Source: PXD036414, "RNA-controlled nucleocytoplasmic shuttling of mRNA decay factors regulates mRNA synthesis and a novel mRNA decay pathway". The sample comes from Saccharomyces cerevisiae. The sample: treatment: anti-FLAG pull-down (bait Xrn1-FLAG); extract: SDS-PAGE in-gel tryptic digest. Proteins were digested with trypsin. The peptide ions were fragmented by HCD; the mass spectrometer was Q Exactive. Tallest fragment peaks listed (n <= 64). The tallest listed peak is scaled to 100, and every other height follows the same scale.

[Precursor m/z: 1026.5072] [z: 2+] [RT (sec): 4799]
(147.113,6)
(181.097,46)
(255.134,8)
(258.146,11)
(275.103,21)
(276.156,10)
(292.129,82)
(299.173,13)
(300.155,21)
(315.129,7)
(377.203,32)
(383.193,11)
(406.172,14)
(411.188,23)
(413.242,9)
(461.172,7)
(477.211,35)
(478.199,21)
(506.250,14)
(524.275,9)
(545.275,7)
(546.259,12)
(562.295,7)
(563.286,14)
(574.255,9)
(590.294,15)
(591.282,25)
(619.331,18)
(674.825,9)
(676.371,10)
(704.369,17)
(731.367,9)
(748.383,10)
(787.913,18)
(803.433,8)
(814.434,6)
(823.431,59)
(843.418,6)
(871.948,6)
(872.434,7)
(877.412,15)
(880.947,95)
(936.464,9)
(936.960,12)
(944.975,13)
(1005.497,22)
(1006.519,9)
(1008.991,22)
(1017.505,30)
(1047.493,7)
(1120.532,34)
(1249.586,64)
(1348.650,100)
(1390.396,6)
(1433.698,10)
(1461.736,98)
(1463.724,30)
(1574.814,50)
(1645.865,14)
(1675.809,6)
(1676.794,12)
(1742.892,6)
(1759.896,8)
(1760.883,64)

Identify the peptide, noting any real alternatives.
YQN[+0.9840]AIIVEDKEELETEK
Reliability: good

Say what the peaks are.
147.113: y1+; 258.146: y2-H2O+; 275.103: b2-NH3+; 276.156: y2+; 292.129: b2+; 300.155: int(N[+0.9840]AI); 315.129: int(QN[+0.9840]A); 377.203: y3+; 413.242: int(N[+0.9840]AII); 461.172: b4-NH3+; 478.199: b4+; 506.250: y4+; 563.286: a5+; 574.255: b5-NH3+; 591.282: b5+; 619.331: y5+; 674.825: y11++; 676.371: a6+; 704.369: b6+; 731.367: y12++; 748.383: y6+; 787.913: y13++; 803.433: b7+; 814.434: y14-H2O++; 823.431: y14++; 871.948: y15-H2O++; 872.434: y15-NH3++; 877.412: y7+; 880.947: y15++; 936.464: y16-NH3++; 936.960: y16-NH3++ isotope; 944.975: y16++; 1005.497: y8+; 1017.505: prec-H2O++; 1047.493: b9+; 1120.532: y9+; 1249.586: y10+; 1348.650: y11+; 1433.698: b12+; 1461.736: y12+; 1574.814: y13+; 1645.865: y14+; 1675.809: b14+; 1742.892: y15-H2O+; 1760.883: y15+

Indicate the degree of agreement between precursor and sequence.
Taking 1026.5046 as the calculated m/z, the error equals +2.5 ppm.

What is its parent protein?
5'-3' exoribonuclease 1 (XRN1, P22147), residues 485 to 501.

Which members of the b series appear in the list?
b2, b4, b5, b6, b7, b9, b12 and b14.

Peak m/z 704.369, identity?
The peak at m/z 704.369 is the ion b6+, which here means the first 6 residues (YQNAII), charge 1+.